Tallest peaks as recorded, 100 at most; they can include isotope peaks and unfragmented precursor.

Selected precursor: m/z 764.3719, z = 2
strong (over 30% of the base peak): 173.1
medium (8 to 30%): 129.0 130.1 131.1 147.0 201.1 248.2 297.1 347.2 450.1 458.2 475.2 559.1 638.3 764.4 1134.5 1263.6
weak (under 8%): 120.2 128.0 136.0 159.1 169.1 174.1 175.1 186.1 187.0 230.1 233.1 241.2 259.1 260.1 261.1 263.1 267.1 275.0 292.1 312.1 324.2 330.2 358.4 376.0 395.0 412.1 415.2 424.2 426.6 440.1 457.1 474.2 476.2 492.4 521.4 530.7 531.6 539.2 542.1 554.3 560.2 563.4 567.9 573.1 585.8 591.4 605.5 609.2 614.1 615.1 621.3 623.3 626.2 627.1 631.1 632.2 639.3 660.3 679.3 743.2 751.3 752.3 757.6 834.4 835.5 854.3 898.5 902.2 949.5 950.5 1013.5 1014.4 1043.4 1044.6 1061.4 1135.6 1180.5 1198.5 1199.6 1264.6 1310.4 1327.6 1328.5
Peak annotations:
- y(1), 147.0
- y(2), 260.1
- y(3), 347.2
- y(4), 475.2
- y(5), 638.3
- y(6), 751.3
- y(7), 898.5
- y(7)++, 450.1
- y(8), 1013.5
- y(10), 1198.5
- y(11), 1327.6
- b(2), 201.1
- y(1)-H2O, 129.0
- y(4)-NH3, 458.2
- y(5)-NH3, 621.3
- y(10)-H2O, 1180.5
- b(3)-H2O, 312.1
- a(2), 173.1
- imm Y, 136.0
- y(4) iso1, 476.2
- y(5) iso1, 639.3
- y(6) iso1, 752.3
- y(8) iso1, 1014.4
- y(11) iso1, 1328.5
Interpretation: TVEGQDM(ox)LYQSLK, probability 99%
Mods: oxidation on M7 | Chemical formula: C65H106N16O24S | Precursor error: +0.4 ppm | Intensity explained: 44% | Cleavages seen: 10 of 12 | Taxon: Rattus norvegicus | Measured neutral mass: 1526.729 Da | Order not shown by the fragments: T1-V2, G4-Q5

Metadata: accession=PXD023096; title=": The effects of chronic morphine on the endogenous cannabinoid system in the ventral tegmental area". Taxonomy: Rattus norvegicus. Sample conditions: strain: Sprague Dawley; material: ventral tegmental area tissue; extract: RIPA lysate, SDS-PAGE in-gel trypsin digest. The instrument in this experiment was Orbitrap Fusion Lumos. Fragment masses are of low resolution, good to about 0.5 m/z.